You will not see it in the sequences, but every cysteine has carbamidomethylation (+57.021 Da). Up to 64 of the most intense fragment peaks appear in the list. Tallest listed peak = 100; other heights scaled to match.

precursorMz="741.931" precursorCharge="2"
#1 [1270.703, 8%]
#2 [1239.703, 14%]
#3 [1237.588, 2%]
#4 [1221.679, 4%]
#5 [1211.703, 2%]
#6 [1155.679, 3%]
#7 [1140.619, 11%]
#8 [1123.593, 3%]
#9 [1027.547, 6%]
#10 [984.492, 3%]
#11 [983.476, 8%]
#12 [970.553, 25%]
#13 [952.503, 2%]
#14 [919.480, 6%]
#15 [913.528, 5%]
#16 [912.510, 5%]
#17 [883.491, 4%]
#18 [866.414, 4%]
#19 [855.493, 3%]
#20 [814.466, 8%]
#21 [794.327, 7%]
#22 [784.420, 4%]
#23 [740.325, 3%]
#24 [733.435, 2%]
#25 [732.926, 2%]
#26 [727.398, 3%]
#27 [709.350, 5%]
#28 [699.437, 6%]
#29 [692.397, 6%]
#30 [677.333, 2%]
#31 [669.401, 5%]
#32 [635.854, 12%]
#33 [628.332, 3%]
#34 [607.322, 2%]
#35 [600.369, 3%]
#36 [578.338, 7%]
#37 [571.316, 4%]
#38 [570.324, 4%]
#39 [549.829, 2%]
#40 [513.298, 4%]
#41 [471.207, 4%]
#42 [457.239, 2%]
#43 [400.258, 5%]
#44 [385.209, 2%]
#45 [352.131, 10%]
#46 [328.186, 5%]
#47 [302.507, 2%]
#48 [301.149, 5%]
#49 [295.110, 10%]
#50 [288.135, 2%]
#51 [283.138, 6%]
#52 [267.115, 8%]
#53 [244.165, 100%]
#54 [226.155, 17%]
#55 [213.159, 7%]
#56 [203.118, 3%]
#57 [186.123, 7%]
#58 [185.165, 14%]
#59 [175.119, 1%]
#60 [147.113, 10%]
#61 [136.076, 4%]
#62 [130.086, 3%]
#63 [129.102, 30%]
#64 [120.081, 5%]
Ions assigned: 147.113 = y_1, 244.165 = y_2, 400.258 = y_4, 600.369 = y_6, 699.437 = y_7, 814.466 = y_8, 913.528 = y_9, 970.553 = y_10, 549.829 = y_11++, 1155.679 = y_12, 578.338 = y_12++, 1270.703 = y_13, 635.854 = y_13++, 692.397 = y_14++, 213.159 = b_2, 328.186 = b_3, 385.209 = b_4, 513.298 = b_5, 570.324 = b_6, 669.401 = b_7, 784.420 = b_8, 883.491 = b_9, 1140.619 = b_12, 1239.703 = b_13, 129.102 = y_1-H2O, 130.086 = y_1-NH3, 226.155 = y_2-H2O, 952.503 = b_10-H2O, 1123.593 = b_12-NH3, 1221.679 = b_13-H2O, 185.165 = a_2, 855.493 = a_9, 1211.703 = a_13, 732.926 = parent-H2O++, 186.123 = int(GK), 301.149 = int(DGK)
Sequence: VLDGKGVDVSLGVPK
Certainty: very strong
Backbone bonds with an ion: 13 of 14; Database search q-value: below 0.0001; Source protein: Apolipophorins (100120378, A0A7M7G5E8); Location: 894-908; Organism: Nasonia vitripennis; Order not shown by the fragments: S10-L11

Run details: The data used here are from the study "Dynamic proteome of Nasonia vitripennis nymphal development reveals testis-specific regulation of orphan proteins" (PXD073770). organism=Nasonia vitripennis. Enzyme used for proteolysis: trypsin. The mass spectrometer used for acquisition was Q Exactive HF.